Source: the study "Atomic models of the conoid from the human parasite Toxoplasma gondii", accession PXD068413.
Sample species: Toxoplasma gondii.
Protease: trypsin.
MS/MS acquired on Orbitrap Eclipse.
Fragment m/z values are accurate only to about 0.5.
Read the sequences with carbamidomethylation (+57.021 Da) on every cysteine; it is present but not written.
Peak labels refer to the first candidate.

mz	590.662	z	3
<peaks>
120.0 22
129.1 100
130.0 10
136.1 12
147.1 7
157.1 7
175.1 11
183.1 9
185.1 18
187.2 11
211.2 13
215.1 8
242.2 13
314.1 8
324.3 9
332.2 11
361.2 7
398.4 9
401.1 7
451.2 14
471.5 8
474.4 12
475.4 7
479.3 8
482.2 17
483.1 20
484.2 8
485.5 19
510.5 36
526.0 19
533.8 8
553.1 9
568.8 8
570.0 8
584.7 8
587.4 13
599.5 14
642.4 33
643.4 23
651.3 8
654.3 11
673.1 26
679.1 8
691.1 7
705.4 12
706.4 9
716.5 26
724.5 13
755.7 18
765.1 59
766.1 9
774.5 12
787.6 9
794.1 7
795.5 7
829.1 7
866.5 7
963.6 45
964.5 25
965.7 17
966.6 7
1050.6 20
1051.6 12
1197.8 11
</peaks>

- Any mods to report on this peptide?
  Nope.

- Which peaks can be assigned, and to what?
  - 120.0: imm. F
- 157.1: y1-H2O
- 175.1: y1
- 242.2: b2
- 398.4: y7++ or a4
- 474.4: y4
- 479.3: b9-H2O++
- 482.2: y9++
- 510.5: y14+++
- 526.0: y10++
- 553.1: y15+++
- 584.7: parent-H2O+++
- 587.4: y5
- 599.5: y11++
- 673.1: y12++
- 716.5: y13++
- 724.5: y6
- 765.1: y14++
- 795.5: y7
- 829.1: y15++
- 866.5: y8
- 963.6: y9
- 964.5: y9 M+1
- 1050.6: y10
- 1051.6: y10 M+1
- 1197.8: y11

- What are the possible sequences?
  LKPSFFSPAAHLDLAR
Est. probability: 99%
Runners-up: nothing close

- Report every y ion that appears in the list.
  y1, y4, y5, y6, y7, y8, y9, y10, y11, y12, y13, y14 and y15.

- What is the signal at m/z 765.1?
  The ion y14++ accounts for m/z 765.1: the last 14 residues (PSFFSPAAHLDLAR), charge 2+.

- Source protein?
  Uncharacterized protein (TGME49_272000, S8GJ76), residues 1300 to 1315.